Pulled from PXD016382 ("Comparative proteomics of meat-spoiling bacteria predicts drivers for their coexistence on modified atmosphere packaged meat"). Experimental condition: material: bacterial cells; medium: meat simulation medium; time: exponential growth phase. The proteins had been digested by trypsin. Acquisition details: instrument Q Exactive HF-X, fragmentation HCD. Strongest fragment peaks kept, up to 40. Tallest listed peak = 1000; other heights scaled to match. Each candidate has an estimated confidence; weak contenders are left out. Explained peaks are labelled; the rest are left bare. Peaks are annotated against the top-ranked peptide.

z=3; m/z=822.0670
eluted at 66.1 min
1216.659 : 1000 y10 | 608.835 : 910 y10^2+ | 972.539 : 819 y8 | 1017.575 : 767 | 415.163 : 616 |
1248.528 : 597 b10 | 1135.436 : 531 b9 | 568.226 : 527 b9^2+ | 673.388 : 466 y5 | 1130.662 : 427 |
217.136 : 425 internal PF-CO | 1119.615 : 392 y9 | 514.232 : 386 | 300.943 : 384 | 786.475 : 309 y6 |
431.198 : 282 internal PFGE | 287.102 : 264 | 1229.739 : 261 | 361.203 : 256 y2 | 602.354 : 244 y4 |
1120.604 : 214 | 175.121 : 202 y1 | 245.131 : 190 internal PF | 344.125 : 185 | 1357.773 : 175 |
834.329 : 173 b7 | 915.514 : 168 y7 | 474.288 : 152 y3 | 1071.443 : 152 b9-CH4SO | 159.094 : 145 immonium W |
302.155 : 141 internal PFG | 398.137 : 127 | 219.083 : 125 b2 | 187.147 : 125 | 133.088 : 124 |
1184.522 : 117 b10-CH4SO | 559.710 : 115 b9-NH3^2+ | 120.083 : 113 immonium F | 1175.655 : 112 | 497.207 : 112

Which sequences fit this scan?
M(+15.99)ASNHYNWDLPFGELAQLWR
Estimated confidence: very high, 99%
Runners-up: n/a

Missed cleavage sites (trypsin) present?
Count: 0.